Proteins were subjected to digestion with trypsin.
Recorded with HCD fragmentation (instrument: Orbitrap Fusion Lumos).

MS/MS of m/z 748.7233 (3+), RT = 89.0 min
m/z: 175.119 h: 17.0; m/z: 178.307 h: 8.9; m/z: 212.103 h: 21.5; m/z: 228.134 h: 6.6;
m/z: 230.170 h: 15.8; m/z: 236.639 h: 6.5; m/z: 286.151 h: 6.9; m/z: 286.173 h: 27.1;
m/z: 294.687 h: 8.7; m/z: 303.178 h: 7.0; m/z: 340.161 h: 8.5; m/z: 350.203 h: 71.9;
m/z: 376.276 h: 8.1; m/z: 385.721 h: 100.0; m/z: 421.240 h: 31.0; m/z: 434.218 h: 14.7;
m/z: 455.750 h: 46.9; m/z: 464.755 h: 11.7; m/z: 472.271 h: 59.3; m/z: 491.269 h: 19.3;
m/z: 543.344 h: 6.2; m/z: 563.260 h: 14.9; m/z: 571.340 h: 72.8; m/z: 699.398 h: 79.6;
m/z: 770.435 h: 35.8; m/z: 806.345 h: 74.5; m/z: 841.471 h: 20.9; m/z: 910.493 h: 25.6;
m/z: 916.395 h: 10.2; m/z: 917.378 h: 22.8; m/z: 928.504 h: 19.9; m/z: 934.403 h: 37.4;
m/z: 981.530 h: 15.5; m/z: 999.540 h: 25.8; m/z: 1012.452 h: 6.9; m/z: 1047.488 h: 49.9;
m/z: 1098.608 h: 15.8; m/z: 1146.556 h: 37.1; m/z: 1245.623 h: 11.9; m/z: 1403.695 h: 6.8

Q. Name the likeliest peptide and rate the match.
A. (tmt)-NGAVQAASAVVLQGGEEMQR, 99%

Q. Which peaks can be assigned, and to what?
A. 175.119 is y1 | 228.134 is internal-VQ | 230.170 is tag ion | 286.151 is y2-NH3 | 303.178 is y2 | 434.218 is y3 | 472.271 is b3 | 543.344 is a4 | 563.260 is y4 | 571.340 is b4 | 699.398 is b5 | 770.435 is b6 | 806.345 is y7 | 841.471 is b7 | 910.493 is b8-H2O | 916.395 is y8-H2O | 917.378 is y8-NH3 | 928.504 is b8 | 934.403 is y8 | 981.530 is b9-H2O | 999.540 is b9 | 1047.488 is y9 | 1098.608 is b10 | 1146.556 is y10 | 1245.623 is y11 | 1403.695 is y13

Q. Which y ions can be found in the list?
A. y1, y2, y3, y4, y7, y8, y9, y10, y11 and y13.

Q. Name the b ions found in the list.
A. b3, b4, b5, b6, b7, b8, b9 and b10.